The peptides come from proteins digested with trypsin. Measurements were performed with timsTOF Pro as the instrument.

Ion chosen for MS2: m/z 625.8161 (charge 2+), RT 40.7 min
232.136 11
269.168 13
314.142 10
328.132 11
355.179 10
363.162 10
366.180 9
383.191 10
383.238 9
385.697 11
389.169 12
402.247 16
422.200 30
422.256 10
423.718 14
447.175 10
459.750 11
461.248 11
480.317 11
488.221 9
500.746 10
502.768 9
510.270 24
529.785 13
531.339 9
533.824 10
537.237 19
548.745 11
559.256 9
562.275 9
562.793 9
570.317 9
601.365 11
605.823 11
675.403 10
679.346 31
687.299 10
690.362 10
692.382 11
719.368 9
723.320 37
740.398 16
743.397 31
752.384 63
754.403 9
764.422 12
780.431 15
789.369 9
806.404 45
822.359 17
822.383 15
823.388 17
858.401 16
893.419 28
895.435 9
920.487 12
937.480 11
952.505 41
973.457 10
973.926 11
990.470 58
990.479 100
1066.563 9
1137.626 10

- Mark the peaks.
  y4	422.200
y5 +D	537.237
y6 +W	723.320
y7 +V	822.383
y8 +A	893.419
y9 +P	990.470
y9-NH3	973.457

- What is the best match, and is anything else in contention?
  1. FLPAVWDSMGK, very high, 99%

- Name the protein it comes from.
  D-xylose 1-dehydrogenase (CCNA_03279, A0A0H3CBY5), residues 252 to 262.